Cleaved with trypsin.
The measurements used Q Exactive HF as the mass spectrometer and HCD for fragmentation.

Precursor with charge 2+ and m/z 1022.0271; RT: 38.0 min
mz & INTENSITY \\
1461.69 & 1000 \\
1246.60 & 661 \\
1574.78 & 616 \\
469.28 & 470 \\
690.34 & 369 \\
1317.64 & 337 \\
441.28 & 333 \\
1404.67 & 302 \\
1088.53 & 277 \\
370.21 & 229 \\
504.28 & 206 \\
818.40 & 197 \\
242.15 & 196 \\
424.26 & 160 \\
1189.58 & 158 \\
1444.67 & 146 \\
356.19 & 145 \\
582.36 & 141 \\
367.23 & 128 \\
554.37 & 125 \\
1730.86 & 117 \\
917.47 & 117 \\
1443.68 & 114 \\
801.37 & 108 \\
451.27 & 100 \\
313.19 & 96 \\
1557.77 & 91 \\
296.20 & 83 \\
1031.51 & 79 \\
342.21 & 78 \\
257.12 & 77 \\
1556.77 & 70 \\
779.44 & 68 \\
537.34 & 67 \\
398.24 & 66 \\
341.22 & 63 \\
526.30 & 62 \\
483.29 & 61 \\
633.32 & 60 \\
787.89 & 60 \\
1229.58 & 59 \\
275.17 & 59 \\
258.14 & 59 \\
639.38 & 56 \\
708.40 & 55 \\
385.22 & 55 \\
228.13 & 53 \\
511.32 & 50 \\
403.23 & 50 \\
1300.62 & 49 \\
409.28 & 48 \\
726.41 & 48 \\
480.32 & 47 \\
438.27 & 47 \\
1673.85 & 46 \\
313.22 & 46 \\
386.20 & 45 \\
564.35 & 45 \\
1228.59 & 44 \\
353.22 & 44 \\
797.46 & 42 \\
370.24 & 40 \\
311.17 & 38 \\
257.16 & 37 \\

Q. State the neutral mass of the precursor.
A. Neutral mass = 2 × (m/z − 1.00728) = 2042.040 Da.

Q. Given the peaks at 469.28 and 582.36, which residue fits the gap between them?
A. The distance between the peaks is 113.08, which fits the residue mass of leucine or isoleucine (L/I), 113.08.

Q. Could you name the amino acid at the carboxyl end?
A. Lysine (K).

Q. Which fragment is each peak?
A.
y2: 275.17
y3: 403.23
y4: 504.28
y5: 633.32
y6: 690.34
y7: 818.40
y8: 917.47
y9: 1031.51
y10: 1088.53
y11: 1189.58
y12: 1246.60
y13: 1317.64
y14: 1404.67
y15: 1461.69
y16: 1574.78
y16++: 787.89
y17: 1673.85
y18: 1730.86
b3: 242.15
b4: 313.19
b5: 370.21
b6: 469.28
b7: 582.36
b8: 639.38
b9: 726.41
b10: 797.46
y2-H2O: 257.16
y2-NH3: 258.14
y3-H2O: 385.22
y3-NH3: 386.20
y7-NH3: 801.37
y12-H2O: 1228.59
y12-NH3: 1229.58
y13-NH3: 1300.62
y15-H2O: 1443.68
y15-NH3: 1444.67
y16-H2O: 1556.77
b6-H2O: 451.27
b7-H2O: 564.35
b9-H2O: 708.40
b10-H2O: 779.44
a5: 342.21
a6: 441.28
a7: 554.37
internal VQ: 228.13
internal QQ: 257.12
internal LAGV: 341.22
y16-H2O isotope: 1557.77

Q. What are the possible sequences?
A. GALAGVLGSAGTGNVQGETQQK
Confidence in the match: 99%
Other candidates: none in contention

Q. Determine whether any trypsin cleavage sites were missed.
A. The peptide contains none.